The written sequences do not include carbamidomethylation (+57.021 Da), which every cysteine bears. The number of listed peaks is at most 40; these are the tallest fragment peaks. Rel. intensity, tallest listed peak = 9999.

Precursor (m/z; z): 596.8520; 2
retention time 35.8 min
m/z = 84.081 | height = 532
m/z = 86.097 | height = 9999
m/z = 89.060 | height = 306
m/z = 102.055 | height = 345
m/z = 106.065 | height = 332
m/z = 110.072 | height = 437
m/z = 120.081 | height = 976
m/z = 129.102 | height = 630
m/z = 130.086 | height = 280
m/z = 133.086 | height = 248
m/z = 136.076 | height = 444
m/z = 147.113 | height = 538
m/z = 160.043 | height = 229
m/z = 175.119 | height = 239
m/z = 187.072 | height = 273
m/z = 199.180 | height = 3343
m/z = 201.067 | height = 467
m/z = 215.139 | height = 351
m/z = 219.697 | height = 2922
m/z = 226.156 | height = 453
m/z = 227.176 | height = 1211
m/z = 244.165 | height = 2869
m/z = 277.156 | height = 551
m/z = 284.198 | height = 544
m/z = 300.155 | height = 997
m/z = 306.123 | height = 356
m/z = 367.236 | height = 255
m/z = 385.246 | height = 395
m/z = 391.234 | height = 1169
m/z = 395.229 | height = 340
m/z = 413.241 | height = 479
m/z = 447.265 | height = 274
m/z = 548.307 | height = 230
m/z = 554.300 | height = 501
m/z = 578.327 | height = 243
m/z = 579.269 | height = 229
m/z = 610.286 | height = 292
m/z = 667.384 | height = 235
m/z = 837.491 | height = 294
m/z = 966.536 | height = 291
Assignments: 147.113 y(1) | 244.165 y(2) | 391.234 y(3) | 554.300 y(4) | 667.384 y(5) | 837.491 y(7) | 966.536 y(8) | 227.176 b(2) | 413.241 b(4) | 129.102 y(1)-18 | 130.086 y(1)-17 | 226.156 y(2)-18 | 395.229 b(4)-18 | 199.180 a(2) | 385.246 a(4) | 187.072 internal EG | 277.156 internal IY | 284.198 internal GII | 300.155 internal LEG | 447.265 internal GIIY | 84.081 imm(K-17) | 86.097 imm(L/I) | 102.055 imm(E) | 120.081 imm(F) | 136.076 imm(Y)
Suggested sequence: ILEGIIYFPK
How sure: near certain
PTMs: none
Cleavages seen: 8 of 9
Protein: cAMP-dependent protein kinase catalytic subunit (PF3D7_0934800, Q7K6A0)
Protein positions: 242-251
Species: Plasmodium falciparum
Order not shown by the fragments: none

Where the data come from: Species: Plasmodium falciparum 3D7. Interaction partners of the Plasmodium falciparum RING-box protein Rbx1 were identified by Myc-Trap immunoprecipitation from parasites episomally expressing myc-tagged PfRbx1. Wild type D10 parasites processed the same way served as the control, with three experiments each. Experimental condition: treatment: Myc-Trap immunoprecipitation; extract: anti-Myc immunoprecipitate eluate. The peptides come from proteins digested with trypsin. How were the spectra acquired? On Q Exactive HF, using HCD.